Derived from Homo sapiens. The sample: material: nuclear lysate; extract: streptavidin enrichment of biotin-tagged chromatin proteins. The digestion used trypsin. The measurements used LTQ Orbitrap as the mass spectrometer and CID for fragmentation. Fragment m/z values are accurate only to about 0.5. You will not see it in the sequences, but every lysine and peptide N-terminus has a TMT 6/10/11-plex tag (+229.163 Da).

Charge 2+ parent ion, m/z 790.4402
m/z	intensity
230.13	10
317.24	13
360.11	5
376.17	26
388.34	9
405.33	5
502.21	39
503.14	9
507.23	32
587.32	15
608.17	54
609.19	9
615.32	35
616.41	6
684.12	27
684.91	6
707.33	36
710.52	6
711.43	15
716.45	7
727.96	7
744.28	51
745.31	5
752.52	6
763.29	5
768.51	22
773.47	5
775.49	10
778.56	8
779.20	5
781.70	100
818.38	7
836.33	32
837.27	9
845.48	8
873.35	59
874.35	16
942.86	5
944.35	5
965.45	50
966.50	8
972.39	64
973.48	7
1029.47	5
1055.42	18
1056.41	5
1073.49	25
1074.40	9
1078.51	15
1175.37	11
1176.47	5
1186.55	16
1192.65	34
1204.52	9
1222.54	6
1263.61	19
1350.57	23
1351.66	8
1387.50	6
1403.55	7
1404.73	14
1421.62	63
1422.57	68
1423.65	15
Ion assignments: [(376.17, "y1 +K"), (507.23, "y2 +M"), (608.17, "y3 +T"), (707.33, "y4 +V"), (836.33, "y5 +E"), (965.45, "y6 +E"), (1078.51, "y7 +L"), (1192.65, "y8 +N"), (1263.61, "y9 +A"), (317.24, "b1 +S"), (388.34, "b2 +A"), (502.21, "b3 +N"), (615.32, "b4 +L"), (744.28, "b5 +E"), (873.35, "b6 +E"), (972.39, "b7 +V"), (1073.49, "b8 +T"), (1204.52, "b9 +M"), (818.38, "y5-H2O"), (1055.42, "b8-H2O"), (1186.55, "b9-H2O"), (360.11, "a2"), (587.32, "a4"), (944.35, "a7"), (781.70, "precursor-H2O 2+"), (503.14, "b3 M+1"), (609.19, "y3 M+1"), (616.41, "b4 M+1"), (745.31, "b5 M+1"), (837.27, "y5 M+1"), (874.35, "b6 M+1"), (966.50, "y6 M+1"), (973.48, "b7 M+1"), (1074.40, "b8 M+1")]
Sequences that fit:
1. SANLEEVTMK: 0.99
Modified residues: only the fixed ones; Formula: C62[13C]8H120N14[15N]2O22S; Mass error: -2.2 ppm; Precursor neutral mass: 1578.866 Da; Peptide ends: one end was not made by the enzyme